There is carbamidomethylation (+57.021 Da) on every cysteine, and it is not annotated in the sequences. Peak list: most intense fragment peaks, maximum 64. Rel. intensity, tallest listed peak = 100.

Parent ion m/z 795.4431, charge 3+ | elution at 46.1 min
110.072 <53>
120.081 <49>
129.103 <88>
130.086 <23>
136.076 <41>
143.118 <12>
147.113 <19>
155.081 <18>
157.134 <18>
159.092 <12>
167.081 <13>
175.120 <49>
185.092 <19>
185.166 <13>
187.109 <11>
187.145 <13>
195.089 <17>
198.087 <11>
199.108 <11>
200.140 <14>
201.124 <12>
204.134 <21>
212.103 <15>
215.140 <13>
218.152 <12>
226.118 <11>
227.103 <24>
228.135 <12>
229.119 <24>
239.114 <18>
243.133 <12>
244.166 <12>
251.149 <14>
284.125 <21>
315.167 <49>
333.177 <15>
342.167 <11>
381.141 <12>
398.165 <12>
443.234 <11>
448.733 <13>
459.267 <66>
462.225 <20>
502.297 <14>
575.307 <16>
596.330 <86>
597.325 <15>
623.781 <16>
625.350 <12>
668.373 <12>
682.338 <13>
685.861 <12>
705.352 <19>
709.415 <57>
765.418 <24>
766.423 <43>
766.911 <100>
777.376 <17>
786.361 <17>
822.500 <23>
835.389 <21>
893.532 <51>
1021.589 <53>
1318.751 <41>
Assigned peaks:
* 175.120 = y1+ +R
* 459.267 = y4+ +GLN
* 596.330 = y5+ +H
* 709.415 = y6+ +I
* 822.500 = y7+ +L
* 893.532 = y8+ +A
* 1021.589 = y9+ +Q
* 1318.751 = y12+ +PSI
* 185.092 = b2-H2O+
* 315.167 = SNL internal
* 110.072 = H immonium
Leading candidate: TTSNLGHLNKPSIQALIHGLNR - probable, 90%
PTMs: none
Molecular formula: C103H174N34O31
Monoisotopic mass: 2383.3084 Da
Share of listed intensity explained: 34%
Bonds covered: 8 of 21
Protein: 26S proteasome non-ATPase regulatory subunit 14 (PSMD14, O00487)
Precursor neutral mass: 2383.307 Da
Order taken from the database: T1-K10, P11-I13, G19-N21

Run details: The sample originates from Homo sapiens. Which fragmentation method? HCD.